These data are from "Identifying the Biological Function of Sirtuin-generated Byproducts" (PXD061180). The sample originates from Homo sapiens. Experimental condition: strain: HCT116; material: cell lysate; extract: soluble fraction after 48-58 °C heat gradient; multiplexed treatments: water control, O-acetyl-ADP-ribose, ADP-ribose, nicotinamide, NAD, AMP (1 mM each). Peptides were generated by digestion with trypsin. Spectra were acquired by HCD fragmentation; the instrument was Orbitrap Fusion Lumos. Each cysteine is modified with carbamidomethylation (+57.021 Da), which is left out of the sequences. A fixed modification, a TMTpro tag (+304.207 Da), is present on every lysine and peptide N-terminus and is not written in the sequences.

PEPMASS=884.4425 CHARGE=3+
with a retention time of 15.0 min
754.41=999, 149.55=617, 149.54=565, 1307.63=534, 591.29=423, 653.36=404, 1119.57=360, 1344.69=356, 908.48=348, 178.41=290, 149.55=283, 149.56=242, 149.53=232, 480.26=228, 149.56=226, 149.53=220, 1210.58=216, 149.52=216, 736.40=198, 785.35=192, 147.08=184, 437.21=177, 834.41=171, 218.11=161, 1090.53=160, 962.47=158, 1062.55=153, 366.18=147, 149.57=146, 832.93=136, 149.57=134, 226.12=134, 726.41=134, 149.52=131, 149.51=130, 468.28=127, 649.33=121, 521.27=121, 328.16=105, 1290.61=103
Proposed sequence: YGQTPGPGGPQPPPTQQGQQQAQ
ID confidence: fairly high
Competing matches: none close
Modified residues: only the fixed ones
Formula: C108[13C]7H176N32[15N]2O38
Precursor error: -0.1 ppm
Intensity explained: 51%
Bond coverage: 10 of 22
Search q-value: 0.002
Measured neutral mass: 2650.306 Da
Fragment matches: 147.08 [y1] | 218.11 [y2] | 226.12 [internal PQ] | 328.16 [y3-H2O] | 366.18 [internal PGPGG] | 437.21 [internal PGGPQ] | 468.28 [b1] | 521.27 [internal PPPTQ] | 649.33 [internal PPPTQQ] | 653.36 [b3] | 726.41 [a4] | 736.40 [b4-H2O] | 754.41 [b4] | 908.48 [b6] | 1062.55 [b8] | 1119.57 [b9] | 1210.58 [y11] | 1290.61 [y12-NH3] | 1307.63 [y12] | 1344.69 [b11]